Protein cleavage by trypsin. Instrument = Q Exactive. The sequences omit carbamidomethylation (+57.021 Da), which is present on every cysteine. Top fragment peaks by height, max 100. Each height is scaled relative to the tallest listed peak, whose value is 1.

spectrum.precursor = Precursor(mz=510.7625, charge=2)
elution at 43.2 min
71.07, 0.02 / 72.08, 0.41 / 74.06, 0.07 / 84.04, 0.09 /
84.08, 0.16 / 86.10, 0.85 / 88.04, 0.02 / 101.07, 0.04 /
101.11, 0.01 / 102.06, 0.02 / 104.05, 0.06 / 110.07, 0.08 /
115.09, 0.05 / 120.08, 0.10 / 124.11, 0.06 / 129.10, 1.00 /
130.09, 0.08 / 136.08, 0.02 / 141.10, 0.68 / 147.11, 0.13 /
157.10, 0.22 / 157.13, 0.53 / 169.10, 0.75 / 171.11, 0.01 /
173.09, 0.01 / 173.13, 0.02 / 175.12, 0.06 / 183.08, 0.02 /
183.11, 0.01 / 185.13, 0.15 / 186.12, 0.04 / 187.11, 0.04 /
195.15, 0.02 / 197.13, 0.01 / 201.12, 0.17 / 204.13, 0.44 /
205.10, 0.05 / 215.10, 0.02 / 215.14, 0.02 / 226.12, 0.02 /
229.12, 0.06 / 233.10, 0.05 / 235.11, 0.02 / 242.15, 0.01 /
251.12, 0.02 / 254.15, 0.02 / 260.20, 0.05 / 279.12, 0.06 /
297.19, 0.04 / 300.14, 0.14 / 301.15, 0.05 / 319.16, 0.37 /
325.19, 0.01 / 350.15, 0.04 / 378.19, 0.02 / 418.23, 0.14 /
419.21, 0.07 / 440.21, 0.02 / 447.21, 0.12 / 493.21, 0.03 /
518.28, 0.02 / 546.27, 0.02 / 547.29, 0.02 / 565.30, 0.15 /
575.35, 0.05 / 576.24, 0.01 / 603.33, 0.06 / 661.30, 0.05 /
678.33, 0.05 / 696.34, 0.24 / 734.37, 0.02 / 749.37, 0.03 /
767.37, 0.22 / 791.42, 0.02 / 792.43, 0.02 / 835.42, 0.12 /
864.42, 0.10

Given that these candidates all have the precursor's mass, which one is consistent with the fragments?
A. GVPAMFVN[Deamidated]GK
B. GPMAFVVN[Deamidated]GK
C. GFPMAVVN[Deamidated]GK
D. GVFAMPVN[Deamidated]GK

A

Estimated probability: 0.99
Peaks accounted for: 72.08 immonium V; 84.08 immonium K-NH3; 101.11 immonium K; 104.05 immonium M; 120.08 immonium F; 129.10 a2; 130.09 y1-NH3; 141.10 PA-CO internal; 147.11 y1; 157.10 b2; 169.10 PA internal; 186.12 y2-H2O; 187.11 y2-NH3; 197.13 VP internal; 204.13 y2; 215.10 VN[Deamidated] internal; 251.12 MF-CO internal; 254.15 b3; 279.12 MF internal; 297.19 a4; 300.14 PAM internal; 301.15 y3-H2O; 319.16 y3; 325.19 b4; 350.15 AMF internal; 378.19 MFV internal; 418.23 y4; 447.21 PAMF internal; 493.21 MFVN[Deamidated] internal; 565.30 y5; 661.30 PAMFVN[Deamidated] internal; 696.34 y6; 767.37 y7; 864.42 y8